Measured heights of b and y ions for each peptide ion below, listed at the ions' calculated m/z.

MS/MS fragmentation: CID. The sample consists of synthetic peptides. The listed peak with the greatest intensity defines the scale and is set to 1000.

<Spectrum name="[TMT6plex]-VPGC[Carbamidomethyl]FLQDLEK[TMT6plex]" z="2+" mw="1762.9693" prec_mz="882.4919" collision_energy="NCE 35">
<mass_to_charge>329.239 376.276 483.313 487.790 505.318 618.402 643.344 718.376 733.429 790.412 861.488 903.496 974.572 1031.555 1121.640 1146.582 1259.666 1281.671 1338.693 1388.708 1435.745</mass_to_charge>
<int>300 120 10 10 80 370 30 10 130 40 100 30 80 40 60 250 30 20 30 80 1000</int>
<assignment>"b1" "y1" "b3" "y6++" "y2" "y3" "b4" "y10++" "y4" "b5" "y5" "b6" "y6" "b7" "y7" "b8" "b9" "y8" "y9" "b10" "y10"</assignment>
</Spectrum>

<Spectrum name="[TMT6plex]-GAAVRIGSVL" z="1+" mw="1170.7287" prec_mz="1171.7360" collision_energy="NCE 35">
<mass_to_charge>358.229 429.266 528.334 644.409 684.435 743.477 797.519 814.515 854.541 885.552 941.573 1040.641</mass_to_charge>
<int>197 434 592 118 579 92 118 118 92 118 303 1000</int>
<assignment>"b2" "b3" "b4" "y6" "b5" "y7" "b6" "y8" "b7" "y9" "b8" "b9"</assignment>
</Spectrum>

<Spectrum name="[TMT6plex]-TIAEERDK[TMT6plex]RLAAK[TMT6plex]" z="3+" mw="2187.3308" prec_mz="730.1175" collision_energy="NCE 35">
<mass_to_charge>376.276 444.302 447.313 515.339 518.350 522.780 572.900 630.414 631.434 644.382 701.409 708.464 773.424 779.459 787.535 871.520 873.025 907.038 929.525 1044.552 1144.793</mass_to_charge>
<int>40 10 10 20 10 40 1000 60 60 90 40 190 90 20 20 10 20 20 30 340 30</int>
<assignment>"y1" "b2" "y2" "b3" "y3" "b7++" "y6++" "y7++" "y4" "b4" "b8++" "y8++" "b5" "b9++" "y5" "b11++" "y11++" "b12++" "b6" "b7" "y6"</assignment>
</Spectrum>

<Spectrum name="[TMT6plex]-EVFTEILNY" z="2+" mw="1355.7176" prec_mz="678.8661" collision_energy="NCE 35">
<mass_to_charge>296.124 409.208 458.281 522.292 605.350 651.335 706.397 752.383 835.440 948.524 1061.608 1175.651</mass_to_charge>
<int>293 259 52 86 103 34 69 17 604 1000 724 34</int>
<assignment>"y2" "y3" "b2" "y4" "b3" "y5" "b4" "y6" "b5" "b6" "b7" "b8"</assignment>
</Spectrum>

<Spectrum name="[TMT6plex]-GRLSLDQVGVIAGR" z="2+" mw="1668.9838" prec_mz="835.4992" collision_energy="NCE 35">
<mass_to_charge>287.192 303.178 400.243 416.262 443.293 500.293 514.298 515.330 572.352 578.338 614.356 627.872 643.409 671.420 684.414 692.407 719.933 748.443 756.493 799.478 871.520 914.505 999.578 1027.589 1098.647 1114.621 1155.668 1227.706 1254.737 1367.821 1383.807 1438.858 1495.879</mass_to_charge>
<int>10 40 40 50 60 50 10 20 60 130 60 180 20 50 240 10 90 90 150 980 1000 50 20 30 30 60 40 100 50 70 10 20 100</int>
<assignment>"b1" "y3" "y8++" "y4" "b2" "b7++" "y10++" "y5" "y6" "b9++" "y12++" "b10++" "b4" "y7" "b11++" "y13++" "b12++" "b13++" "b5" "y8" "b6" "y9" "b7" "y10" "b8" "y11" "b9" "y12" "b10" "b11" "y13" "b12" "b13"</assignment>
</Spectrum>

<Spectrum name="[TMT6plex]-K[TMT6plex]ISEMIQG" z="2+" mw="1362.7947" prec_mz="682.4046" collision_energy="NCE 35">
<mass_to_charge>458.797 524.317 580.859 587.428 644.889 664.297 700.512 787.544 916.587 1047.627 1160.711</mass_to_charge>
<int>280 690 530 50 1000 40 20 10 50 100 130</int>
<assignment>"b4++" "b5++" "b6++" "b1" "b7++" "y6" "b2" "b3" "b4" "b5" "b6"</assignment>
</Spectrum>

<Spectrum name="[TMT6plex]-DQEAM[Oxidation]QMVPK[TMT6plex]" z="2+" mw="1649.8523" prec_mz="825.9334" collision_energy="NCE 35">
<mass_to_charge>345.197 376.276 473.328 572.397 602.298 673.335 703.437 831.496 948.429 978.531 1049.568 1079.470 1178.611 1275.591 1306.670</mass_to_charge>
<int>70 90 1000 90 120 100 60 20 60 30 40 150 560 10 30</int>
<assignment>"b1" "y1" "y2" "y3" "b3" "b4" "y4" "y5" "b6" "y6" "y7" "b7" "y8" "b9" "y9"</assignment>
</Spectrum>

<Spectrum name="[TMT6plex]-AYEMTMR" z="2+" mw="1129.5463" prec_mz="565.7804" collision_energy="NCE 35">
<mass_to_charge>175.119 301.207 306.159 407.207 464.271 538.248 593.313 667.290 724.354 825.401 830.354 956.442</mass_to_charge>
<int>200 230 90 60 250 1000 920 130 480 760 320 340</int>
<assignment>"y1" "b1" "y2" "y3" "b2" "y4" "b3" "y5" "b4" "b5" "y6" "b6"</assignment>
</Spectrum>

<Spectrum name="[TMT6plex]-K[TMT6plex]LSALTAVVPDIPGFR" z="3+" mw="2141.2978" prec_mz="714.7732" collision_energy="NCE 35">
<mass_to_charge>350.760 394.276 401.216 429.794 476.262 486.336 536.860 572.379 589.346 621.913 671.447 700.512 704.373 777.487 778.446 801.425 834.029 858.581 900.494 971.665 999.562 1070.599 1072.713 1143.750 1171.647 1242.819 1341.887</mass_to_charge>
<int>10 30 30 70 60 140 170 420 530 1000 750 30 20 270 40 470 20 20 140 20 90 50 10 20 40 30 20</int>
<assignment>"b2++" "b3++" "y7++" "b4++" "y4" "b5++" "b6++" "b7++" "y5" "b8++" "b9++" "b2" "y6" "b11++" "y15++" "y7" "b12++" "b4" "y8" "b5" "y9" "y10" "b6" "b7" "y11" "b8" "b9"</assignment>
</Spectrum>

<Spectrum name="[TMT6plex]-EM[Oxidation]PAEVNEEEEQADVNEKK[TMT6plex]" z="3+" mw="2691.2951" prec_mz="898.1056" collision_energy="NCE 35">
<mass_to_charge>359.213 374.232 376.276 423.766 481.279 504.371 506.248 516.798 580.827 633.413 645.349 674.338 709.870 747.456 774.391 803.381 838.912 846.525 902.449 945.468 961.552 1016.492 1032.589 1094.034 1145.535 1160.647 1274.577 1289.690 1403.620 1418.732 1532.662 1846.785</mass_to_charge>
<int>666 111 778 889 333 778 444 222 222 444 444 778 222 1000 333 889 333 666 444 555 889 333 778 555 555 333 444 333 222 111 222 111</int>
<assignment>"b1" "y4++" "y1" "y5++" "y6++" "y2" "b2" "y7++" "y8++" "y3" "y9++" "b4" "y10++" "y4" "y11++" "b5" "y12++" "y5" "b6" "y14++" "y6" "b7" "y7" "y17++" "b8" "y8" "b9" "y9" "b10" "y10" "b11" "b14"</assignment>
</Spectrum>